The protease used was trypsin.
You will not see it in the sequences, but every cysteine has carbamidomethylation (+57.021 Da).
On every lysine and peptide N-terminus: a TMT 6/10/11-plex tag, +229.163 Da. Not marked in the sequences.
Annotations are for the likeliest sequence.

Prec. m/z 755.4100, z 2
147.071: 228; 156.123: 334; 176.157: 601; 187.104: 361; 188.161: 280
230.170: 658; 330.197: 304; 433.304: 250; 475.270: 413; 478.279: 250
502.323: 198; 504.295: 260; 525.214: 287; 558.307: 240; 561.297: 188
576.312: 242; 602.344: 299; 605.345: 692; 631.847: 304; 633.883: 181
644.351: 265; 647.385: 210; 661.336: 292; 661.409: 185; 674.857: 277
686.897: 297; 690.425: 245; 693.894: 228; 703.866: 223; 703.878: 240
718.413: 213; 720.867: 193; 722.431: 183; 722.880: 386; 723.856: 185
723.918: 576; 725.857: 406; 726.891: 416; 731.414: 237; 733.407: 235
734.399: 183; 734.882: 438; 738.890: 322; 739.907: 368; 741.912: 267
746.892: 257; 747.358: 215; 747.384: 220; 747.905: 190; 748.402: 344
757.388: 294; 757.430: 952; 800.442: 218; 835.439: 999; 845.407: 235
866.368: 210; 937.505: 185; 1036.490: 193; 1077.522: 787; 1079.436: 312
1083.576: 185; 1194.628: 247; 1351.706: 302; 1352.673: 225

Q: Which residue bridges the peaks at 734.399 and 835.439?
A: That is a gap of 101.040, so it matches threonine (T) (residue mass 101.048).

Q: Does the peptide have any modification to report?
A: Yes, the peptide carries deamidation on N9.

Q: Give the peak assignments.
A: y2+ +GK at 433.304; y4+ +GN[Deamidated] at 605.345; y5+ +E at 734.399; y6+ +T at 835.439; b3+ +SGT at 475.270; b4+ +T at 576.312; b9+ at 1077.522; b4-H2O+ at 558.307; prec-NH3++ at 746.892; cleaved tag at 230.170

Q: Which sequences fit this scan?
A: SGTTVTEGN[Deamidated]GK (confidence 98%)

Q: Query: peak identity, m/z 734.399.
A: The peak at m/z 734.399 is the ion y5+, which here means the last 5 residues (EGNGK), charge 1+.

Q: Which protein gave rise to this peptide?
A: Calcium-transporting ATPase (HaLaN_17772, A0A699ZEP5, Haematococcus lacustris), residues 381 to 391 (other genes whose proteins hold it: 1).